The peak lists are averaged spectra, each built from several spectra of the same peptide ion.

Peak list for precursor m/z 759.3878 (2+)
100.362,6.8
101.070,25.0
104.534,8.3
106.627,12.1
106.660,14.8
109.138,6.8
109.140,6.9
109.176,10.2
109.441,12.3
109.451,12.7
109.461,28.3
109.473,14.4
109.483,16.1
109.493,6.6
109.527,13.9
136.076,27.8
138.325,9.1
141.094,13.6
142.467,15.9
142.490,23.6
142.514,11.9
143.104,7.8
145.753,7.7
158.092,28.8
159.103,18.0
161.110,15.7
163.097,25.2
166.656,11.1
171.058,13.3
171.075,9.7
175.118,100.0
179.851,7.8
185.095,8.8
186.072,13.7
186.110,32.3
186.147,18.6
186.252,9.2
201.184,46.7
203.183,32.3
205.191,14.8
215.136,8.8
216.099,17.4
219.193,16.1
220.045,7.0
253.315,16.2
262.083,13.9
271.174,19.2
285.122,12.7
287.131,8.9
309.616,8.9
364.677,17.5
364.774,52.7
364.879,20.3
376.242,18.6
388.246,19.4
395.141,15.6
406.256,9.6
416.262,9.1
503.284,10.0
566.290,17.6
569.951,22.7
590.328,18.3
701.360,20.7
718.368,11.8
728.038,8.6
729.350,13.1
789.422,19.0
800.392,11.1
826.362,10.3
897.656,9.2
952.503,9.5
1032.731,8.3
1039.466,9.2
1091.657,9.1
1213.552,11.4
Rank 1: [+304.2054]-TC[+57.0215]YAQSSQIR
Conf.: 99%
Runners-up: none in contention
Modified residues: an iTRAQ 8-plex tag on the N-terminus and carbamidomethylation on C2
Chemical formula: C56[13C]7H104N19[15N]O21S
Matched intensity: 31%
Residues the ladder does not order: Q8-I9
Explained peaks:
101.070 → imm Q
136.076 → imm Y
158.092 → y1-NH3
175.118 → y1
271.174 → y2-NH3
287.131 → int(AQS)
395.141 → int(C[+57.0215]YA)
406.256 → b1
416.262 → y3
503.284 → y4
566.290 → b2
590.328 → y5
701.360 → a3
718.368 → y6
729.350 → b3
789.422 → y7
800.392 → b4
952.503 → y8
1213.552 → b8-NH3

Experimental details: Derived from Arabidopsis thaliana. Precursors were fragmented using HCD.